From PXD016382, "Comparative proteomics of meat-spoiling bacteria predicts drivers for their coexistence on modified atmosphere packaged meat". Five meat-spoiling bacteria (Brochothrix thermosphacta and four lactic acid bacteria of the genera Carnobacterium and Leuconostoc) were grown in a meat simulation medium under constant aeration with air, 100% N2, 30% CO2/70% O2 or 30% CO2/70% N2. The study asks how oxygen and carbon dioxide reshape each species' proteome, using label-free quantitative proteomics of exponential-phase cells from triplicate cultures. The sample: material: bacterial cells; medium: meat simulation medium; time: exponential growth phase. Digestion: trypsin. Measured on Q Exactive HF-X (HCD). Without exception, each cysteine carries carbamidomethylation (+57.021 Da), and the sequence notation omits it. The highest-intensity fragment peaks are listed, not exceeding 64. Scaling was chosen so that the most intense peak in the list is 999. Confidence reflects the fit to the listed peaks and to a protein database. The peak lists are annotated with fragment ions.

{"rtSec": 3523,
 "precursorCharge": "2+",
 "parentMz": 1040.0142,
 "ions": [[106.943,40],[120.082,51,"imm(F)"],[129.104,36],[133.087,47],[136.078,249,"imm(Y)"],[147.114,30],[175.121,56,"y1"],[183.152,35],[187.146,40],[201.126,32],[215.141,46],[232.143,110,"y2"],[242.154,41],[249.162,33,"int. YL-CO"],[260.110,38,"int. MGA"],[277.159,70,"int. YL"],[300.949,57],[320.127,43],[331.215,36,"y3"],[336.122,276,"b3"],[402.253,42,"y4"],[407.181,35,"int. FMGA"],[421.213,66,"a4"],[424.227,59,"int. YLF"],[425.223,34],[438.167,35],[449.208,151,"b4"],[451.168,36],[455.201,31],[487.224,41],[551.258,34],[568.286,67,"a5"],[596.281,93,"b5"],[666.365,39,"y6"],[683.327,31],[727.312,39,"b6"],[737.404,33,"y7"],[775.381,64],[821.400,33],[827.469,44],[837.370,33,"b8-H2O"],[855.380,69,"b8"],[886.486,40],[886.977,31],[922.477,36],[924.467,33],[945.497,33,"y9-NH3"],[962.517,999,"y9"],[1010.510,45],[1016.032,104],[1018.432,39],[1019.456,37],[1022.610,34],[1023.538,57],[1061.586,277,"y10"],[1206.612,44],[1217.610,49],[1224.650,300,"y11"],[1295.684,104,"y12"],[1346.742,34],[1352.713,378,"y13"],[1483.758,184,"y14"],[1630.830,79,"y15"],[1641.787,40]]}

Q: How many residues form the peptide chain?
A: It has 19 residues.

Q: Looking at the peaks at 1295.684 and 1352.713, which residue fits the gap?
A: Peak-to-peak difference 57.029; matches glycine (G), residue mass 57.021.

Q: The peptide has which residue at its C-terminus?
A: It is arginine (R).

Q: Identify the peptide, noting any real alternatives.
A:
* GDYLFMGAYVPQATYAVGR [confident]

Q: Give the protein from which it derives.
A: (S)-ureidoglycine aminohydrolase (allE, A0AAW8R8Q6, Carnobacterium divergens), residues 225 to 243 (shared; other genes: 2).